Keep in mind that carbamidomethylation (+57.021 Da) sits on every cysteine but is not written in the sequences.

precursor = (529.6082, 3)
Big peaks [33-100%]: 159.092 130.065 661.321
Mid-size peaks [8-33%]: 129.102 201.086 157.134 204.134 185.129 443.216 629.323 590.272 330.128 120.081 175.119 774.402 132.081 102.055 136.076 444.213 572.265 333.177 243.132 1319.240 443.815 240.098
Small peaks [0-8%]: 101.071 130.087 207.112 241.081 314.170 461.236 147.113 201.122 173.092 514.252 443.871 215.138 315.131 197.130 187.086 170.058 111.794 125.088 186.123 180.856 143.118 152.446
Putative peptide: IAEELAWLAEQEGK, probability 0.99
Elemental formula: C71H111N17O24; Precursor mass error: +2.5 ppm; Intensity explained: 68%; Cleavages seen: 10 of 13; Precursor neutral mass: 1585.803 Da; Order taken from the database: I1-A2, L5-W7
What each peak is:
- y1, 147.11
- y2, 204.13
- y3, 333.18
- y4, 461.24
- y5, 590.27
- y6, 661.32
- y7, 774.40
- b2, 185.13
- b3, 314.17
- b4, 443.22
- y1-H2O, 129.10
- y1-NH3, 130.09
- y2-H2O, 186.12
- y4-NH3, 444.21
- y5-H2O, 572.27
- a2, 157.13
- int AE-CO, 173.09
- int AE, 201.09
- int EL-CO, 215.14
- int EL, 243.13
- int QEG, 315.13
- int AEE, 330.13
- Q immonium, 101.07
- E immonium, 102.06
- W immonium, 159.09

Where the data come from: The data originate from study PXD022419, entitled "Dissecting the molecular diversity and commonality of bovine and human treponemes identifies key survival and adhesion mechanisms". Cleaved with trypsin. Mass spectrometer used: Q Exactive.